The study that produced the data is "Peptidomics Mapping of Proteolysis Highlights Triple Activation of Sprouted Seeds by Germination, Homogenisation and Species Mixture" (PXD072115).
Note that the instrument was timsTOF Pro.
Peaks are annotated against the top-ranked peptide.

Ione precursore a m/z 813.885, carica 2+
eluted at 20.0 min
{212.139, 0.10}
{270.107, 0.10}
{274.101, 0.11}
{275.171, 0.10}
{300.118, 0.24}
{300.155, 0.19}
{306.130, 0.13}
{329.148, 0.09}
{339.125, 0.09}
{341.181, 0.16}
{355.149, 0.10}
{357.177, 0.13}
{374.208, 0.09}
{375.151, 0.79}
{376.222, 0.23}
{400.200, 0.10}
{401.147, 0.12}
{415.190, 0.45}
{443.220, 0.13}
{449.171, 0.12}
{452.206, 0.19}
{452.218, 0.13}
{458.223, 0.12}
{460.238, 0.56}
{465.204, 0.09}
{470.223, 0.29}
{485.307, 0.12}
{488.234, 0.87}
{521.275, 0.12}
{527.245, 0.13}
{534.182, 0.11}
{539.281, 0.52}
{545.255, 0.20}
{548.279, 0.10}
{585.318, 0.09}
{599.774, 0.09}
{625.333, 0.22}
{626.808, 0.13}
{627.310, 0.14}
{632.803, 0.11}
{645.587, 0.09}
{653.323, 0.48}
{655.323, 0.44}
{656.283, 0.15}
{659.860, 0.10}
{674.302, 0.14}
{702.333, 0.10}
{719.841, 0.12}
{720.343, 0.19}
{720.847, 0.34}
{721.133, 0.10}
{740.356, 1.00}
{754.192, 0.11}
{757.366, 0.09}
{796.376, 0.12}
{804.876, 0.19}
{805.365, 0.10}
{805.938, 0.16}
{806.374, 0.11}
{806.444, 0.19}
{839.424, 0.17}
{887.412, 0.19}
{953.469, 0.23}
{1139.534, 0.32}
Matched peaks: y2 +QK 275.171; y3 +T 376.222; y4 +Y 539.281; y5 +N 653.323; y6 +S 740.356; y7 +V 839.424; y8 +N 953.469; y10 +GE 1139.534; y11(2+) +I 626.808; y12(2+) +G 655.323; y13(2+) +E 719.841; b4 375.151; b5 +I 488.234; b6 +G 545.255; b7 +E 674.302; b9 +NV 887.412; y4-H2O 521.275; b3-H2O 300.118; b5-H2O 470.223; b6-H2O 527.245; b7-H2O 656.283; a5 460.238; precursor-H2O(2+) 804.876; precursor-NH3(2+) 805.365; int. SEG 274.101; int. EGI 300.155; int. EGIG 357.177; int. NVSN 415.190; y11(2+) isotope 627.310; y13(2+) isotope 720.343
Rank 1: TSEGIGENVSNYTQK (confidence 0.99)
Modifications: none | Elemental formula: C67H107N19O28 | Cleavages seen: 12 of 14 | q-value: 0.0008 | Taxon: Cicer arietinum | Precursor neutral mass: 1625.755 Da | Order taken from the database: T1-S2, Q14-K15